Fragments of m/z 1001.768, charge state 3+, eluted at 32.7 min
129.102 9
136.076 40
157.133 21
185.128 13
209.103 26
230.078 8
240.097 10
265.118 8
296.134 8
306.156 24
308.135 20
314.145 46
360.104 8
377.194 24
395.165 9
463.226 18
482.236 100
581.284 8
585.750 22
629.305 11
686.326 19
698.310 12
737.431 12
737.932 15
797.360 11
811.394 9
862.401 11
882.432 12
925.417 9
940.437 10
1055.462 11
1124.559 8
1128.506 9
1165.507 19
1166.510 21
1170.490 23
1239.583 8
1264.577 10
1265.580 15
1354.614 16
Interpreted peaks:
314.145: y(3)
482.236: y(5)
629.305: y(6)
686.326: y(7)
1128.506: y(11)
185.128: b(2)
377.194: b(7)^2
882.432: b(8)
1124.559: b(10)
1239.583: b(11)
1354.614: b(12)
296.134: y(3)-H2O
797.360: y(8)-NH3
925.417: y(9)-NH3
157.133: a(2)
209.103: internal AH
230.078: internal ND
306.156: internal PAH
360.104: internal EDD
698.310: internal PADREE
136.076: imm. Y
Sequence: IAPADREELEDDYENDGEQQGFPAHAS (confidence 0.90)
Mods: none
Intensity explained: 62%
Neutral mass: 3002.282 Da
Peptide ends: one end was not made by the enzyme

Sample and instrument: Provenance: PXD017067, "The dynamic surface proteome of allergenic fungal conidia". Recorded for this sample: organism: Alternaria alternata; material: resting conidia. The enzyme used for digestion was trypsin. MS used: Q Exactive.